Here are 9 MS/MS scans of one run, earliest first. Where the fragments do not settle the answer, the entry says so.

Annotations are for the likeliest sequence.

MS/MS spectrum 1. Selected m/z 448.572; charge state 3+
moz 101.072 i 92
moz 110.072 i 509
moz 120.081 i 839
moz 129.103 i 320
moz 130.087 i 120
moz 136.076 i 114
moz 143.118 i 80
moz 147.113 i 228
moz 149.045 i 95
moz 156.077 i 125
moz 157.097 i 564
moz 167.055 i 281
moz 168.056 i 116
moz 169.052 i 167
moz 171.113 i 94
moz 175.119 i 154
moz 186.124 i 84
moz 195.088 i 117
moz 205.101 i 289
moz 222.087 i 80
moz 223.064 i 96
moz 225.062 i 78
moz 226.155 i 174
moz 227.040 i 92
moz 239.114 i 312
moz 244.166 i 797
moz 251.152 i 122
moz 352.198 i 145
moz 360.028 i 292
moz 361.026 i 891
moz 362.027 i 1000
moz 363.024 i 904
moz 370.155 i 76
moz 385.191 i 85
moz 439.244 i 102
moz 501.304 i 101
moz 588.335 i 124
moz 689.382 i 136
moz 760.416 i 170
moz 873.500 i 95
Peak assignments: none made
Plausible peptides: no confident match

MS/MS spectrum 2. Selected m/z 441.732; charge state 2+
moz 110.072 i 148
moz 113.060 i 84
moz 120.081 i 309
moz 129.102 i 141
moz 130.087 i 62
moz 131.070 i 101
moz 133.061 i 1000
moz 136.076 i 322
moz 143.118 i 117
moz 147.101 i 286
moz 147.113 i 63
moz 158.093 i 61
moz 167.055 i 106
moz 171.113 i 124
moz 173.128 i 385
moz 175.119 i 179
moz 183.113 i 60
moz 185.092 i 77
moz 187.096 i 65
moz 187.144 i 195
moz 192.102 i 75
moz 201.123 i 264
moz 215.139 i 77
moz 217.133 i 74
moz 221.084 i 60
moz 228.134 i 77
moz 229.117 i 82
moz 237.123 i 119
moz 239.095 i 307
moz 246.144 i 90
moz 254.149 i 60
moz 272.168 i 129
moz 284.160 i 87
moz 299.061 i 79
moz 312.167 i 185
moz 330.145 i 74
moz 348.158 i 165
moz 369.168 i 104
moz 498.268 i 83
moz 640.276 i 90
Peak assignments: none made
Plausible peptides: unassigned

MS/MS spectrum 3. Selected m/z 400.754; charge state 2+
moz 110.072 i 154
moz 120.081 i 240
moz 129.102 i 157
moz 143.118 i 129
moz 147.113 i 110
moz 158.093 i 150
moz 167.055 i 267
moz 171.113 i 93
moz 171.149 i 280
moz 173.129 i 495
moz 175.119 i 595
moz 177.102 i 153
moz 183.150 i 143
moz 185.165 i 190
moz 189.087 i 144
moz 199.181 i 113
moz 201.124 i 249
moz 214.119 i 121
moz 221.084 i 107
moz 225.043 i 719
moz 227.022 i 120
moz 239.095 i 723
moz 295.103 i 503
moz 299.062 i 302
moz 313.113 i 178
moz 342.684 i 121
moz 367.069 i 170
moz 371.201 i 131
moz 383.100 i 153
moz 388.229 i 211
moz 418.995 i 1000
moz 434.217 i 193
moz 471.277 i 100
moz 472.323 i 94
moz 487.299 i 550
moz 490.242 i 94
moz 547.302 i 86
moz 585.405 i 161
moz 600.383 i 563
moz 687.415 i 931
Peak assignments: y1 +R 175.12, y3 +NV 388.23, y4 +V 487.30, y5 +L 600.38, y6 +S 687.42, b2 +LS 201.12, y1-17 158.09, y3-17 371.20, a2 173.13
Plausible peptides:
* LSLVNVR: good, 90%
Modified residues: none; Molecular formula: C35H65N11O10

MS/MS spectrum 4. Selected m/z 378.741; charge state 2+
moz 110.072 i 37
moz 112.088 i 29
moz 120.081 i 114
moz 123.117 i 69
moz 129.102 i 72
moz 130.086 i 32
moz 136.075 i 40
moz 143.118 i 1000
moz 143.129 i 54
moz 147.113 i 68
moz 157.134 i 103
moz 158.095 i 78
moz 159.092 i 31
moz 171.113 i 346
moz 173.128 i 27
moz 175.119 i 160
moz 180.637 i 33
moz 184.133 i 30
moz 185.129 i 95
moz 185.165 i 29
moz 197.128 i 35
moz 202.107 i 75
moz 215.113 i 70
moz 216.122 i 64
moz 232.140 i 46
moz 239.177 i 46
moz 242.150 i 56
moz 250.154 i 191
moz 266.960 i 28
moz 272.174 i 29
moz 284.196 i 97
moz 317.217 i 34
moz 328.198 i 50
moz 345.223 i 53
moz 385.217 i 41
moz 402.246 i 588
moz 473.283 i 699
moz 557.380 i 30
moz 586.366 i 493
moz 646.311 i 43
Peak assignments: y1 +R 175.12, y2 +G 232.14, y3 +L 345.22, y4 +G 402.25, y5 +A 473.28, y6 +L 586.37, b2 +GI 171.11, b3 +L 284.20, y1-17 158.10, y2-17 215.11, y3-17 328.20, y4-17 385.22, a2 143.12, int(LA-28) 157.13, int(LA) 185.13, int(LAG) 242.15, Imm-R-17 112.09
Plausible peptides:
* GILAGLGR: good, 95%
Modified residues: none; Molecular formula: C33H61N11O9

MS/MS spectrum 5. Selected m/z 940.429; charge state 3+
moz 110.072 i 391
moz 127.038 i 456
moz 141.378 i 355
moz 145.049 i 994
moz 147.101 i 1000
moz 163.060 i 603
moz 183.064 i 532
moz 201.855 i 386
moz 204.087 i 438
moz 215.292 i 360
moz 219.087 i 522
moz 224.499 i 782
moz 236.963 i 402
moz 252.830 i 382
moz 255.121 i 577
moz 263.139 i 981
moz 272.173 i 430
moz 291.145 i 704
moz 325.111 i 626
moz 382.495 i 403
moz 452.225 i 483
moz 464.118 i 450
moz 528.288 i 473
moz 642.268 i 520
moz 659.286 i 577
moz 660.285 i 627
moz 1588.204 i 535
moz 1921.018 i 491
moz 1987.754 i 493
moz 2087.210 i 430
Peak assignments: none made
Plausible peptides: not identified

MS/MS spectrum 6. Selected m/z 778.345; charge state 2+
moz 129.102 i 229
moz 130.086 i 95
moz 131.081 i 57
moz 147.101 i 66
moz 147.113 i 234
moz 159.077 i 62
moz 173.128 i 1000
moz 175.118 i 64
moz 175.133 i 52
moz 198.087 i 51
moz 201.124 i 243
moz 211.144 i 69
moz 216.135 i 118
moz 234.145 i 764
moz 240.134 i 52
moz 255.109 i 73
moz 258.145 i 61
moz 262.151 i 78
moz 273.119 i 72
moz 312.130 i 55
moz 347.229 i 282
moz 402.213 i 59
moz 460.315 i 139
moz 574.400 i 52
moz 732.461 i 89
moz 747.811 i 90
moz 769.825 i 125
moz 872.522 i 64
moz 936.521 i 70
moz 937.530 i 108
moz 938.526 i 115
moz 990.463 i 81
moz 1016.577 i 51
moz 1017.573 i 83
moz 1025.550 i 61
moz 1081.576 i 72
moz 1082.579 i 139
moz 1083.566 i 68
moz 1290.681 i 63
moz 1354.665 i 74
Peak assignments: none made
Plausible peptides: not identified

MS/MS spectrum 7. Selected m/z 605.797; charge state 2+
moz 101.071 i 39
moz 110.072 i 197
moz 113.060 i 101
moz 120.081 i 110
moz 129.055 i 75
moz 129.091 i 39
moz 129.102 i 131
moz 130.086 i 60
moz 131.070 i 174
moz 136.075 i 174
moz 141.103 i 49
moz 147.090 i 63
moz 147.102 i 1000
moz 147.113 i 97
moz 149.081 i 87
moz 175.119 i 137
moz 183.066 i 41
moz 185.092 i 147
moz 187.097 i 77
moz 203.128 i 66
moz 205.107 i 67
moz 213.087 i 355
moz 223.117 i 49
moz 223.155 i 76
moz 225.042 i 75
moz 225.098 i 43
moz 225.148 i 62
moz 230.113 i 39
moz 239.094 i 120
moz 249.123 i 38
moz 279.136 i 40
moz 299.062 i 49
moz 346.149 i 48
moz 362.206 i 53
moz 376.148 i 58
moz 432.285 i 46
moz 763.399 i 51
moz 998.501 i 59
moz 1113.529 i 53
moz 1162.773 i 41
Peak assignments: none made
Plausible peptides: no confident match

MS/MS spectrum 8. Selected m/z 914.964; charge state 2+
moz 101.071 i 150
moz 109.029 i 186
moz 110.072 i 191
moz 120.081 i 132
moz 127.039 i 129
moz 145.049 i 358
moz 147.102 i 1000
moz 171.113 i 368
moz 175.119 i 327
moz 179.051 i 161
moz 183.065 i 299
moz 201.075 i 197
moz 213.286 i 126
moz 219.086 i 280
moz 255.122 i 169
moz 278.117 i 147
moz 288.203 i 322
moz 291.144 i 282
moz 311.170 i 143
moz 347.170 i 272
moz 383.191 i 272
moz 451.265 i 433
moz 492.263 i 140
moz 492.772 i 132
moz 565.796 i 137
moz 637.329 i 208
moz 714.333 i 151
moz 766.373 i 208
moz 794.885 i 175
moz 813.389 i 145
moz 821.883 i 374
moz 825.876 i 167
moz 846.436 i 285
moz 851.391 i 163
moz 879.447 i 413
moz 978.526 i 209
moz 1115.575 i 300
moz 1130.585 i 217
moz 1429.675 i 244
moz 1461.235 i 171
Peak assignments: none made
Plausible peptides: no peptide assigned

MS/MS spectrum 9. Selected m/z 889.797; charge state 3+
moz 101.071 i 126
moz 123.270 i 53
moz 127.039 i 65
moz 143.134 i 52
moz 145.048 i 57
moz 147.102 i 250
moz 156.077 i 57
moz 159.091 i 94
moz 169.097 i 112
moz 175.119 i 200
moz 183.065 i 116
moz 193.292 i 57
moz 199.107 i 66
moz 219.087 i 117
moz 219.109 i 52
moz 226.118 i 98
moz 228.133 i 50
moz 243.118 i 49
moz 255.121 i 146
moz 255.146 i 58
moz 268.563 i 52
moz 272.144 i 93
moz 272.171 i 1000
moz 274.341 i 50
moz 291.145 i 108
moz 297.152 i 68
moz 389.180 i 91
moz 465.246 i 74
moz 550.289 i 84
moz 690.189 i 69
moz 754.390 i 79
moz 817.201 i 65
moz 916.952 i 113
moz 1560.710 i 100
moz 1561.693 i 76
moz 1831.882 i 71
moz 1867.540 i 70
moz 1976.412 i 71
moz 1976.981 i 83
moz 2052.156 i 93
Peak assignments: none made
Plausible peptides: unidentified

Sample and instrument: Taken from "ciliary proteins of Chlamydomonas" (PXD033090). Sample: Chlamydomonas reinhardtii. Cilia isolated by pH shock deciliation and sucrose gradient; RIPA lysis, acetone precipitation, reduction/alkylation, trypsin digestion in SDC; nano-LC C18 (EASY-nLC1200) on Q Exactive HF-X, DDA top 20 HCD; label-free quantification. The sample: strain: 21gr (CC-1690, mt+); genotype: wild type; material: cilia. Protein digestion was performed with trypsin. Peptide fragmentation: HCD.